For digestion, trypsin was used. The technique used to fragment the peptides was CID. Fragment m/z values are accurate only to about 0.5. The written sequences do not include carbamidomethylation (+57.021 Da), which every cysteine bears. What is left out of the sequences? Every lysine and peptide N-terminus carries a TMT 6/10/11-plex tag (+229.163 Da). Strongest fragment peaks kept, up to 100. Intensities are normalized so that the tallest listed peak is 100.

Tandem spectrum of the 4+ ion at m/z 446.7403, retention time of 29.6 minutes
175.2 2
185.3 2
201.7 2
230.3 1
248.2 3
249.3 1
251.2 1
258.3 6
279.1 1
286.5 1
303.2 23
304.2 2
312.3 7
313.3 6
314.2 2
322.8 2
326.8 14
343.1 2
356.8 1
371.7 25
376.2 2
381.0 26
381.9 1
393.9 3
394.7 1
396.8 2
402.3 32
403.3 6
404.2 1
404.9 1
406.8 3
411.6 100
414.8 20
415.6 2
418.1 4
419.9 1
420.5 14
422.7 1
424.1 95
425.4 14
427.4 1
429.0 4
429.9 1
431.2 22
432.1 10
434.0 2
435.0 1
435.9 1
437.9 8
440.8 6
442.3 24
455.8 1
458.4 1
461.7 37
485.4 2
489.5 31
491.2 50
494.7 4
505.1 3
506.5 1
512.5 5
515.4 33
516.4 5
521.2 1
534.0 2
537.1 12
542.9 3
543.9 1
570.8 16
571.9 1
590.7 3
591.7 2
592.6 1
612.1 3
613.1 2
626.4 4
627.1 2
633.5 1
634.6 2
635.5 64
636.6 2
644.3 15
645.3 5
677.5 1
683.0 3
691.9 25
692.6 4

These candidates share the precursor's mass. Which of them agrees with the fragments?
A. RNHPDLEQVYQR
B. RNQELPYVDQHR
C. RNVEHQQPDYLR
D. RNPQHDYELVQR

Answer: D
Matched b and y ions stand at 9 for A, 8 for B, 5 for C and 23 for D.

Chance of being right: 99%
Matched peaks: 303.2 (y2); 326.8 (b6+++); 381.0 (b7+++); 402.3 (y3); 403.3 (y3 isotope); 424.1 (b8+++); 442.3 (precursor-H2O++++); 461.7 (y7++ or b9+++); 489.5 (b6++); 515.4 (y4); 516.4 (y4 isotope); 570.8 (b7++); 635.5 (b8++); 644.3 (y5); 645.3 (y5 isotope); 691.9 (b9++)